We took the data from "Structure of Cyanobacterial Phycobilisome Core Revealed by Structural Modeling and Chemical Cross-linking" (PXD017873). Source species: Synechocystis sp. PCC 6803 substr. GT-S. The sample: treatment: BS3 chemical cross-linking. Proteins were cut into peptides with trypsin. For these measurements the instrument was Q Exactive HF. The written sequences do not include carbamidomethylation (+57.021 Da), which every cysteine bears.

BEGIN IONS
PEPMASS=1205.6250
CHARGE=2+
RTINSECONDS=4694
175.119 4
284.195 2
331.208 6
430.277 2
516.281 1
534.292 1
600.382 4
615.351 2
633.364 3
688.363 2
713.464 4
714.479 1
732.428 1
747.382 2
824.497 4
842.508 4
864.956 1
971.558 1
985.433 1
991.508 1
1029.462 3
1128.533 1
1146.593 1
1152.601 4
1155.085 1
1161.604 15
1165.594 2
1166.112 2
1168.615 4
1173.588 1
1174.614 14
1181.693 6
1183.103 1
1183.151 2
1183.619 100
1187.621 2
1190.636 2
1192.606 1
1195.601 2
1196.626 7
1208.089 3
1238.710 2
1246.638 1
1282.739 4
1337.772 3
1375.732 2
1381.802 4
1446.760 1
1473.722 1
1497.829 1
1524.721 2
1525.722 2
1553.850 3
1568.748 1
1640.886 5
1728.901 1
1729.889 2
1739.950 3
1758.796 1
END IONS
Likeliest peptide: unidentified
Neutral mass: 2409.235 Da